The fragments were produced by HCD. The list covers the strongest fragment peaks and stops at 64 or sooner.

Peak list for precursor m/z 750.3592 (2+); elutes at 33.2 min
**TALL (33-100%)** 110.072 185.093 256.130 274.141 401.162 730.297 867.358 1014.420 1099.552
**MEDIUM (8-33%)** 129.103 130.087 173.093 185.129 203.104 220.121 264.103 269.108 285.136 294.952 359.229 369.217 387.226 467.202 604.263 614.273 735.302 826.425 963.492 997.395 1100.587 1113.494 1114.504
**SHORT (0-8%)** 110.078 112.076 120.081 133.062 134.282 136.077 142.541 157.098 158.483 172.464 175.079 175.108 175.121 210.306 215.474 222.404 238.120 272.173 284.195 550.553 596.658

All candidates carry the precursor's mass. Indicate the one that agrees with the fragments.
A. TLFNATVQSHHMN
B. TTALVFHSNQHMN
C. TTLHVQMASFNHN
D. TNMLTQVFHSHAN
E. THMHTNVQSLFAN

Result: B, TTALVFHSNQHMN.

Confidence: near certain, 99%
Assigned peaks: imm. H 110.072, imm. F 120.081, y1 133.062, internal-TA 173.093, a2 175.108, b2-H2O 185.093, internal-AL 185.129, b2 203.104, b3-H2O 256.130, y2 264.103, internal-HM 269.108, b3 274.141, internal-FH 285.136, a4 359.229, b4-H2O 369.217, b4 387.226, y3 401.162, internal-HSNQ 467.202, y6 730.297, y7 867.358, y8-NH3 997.395, y8 1014.420, b10 1099.552, y9 1113.494, y9 iso1 1114.504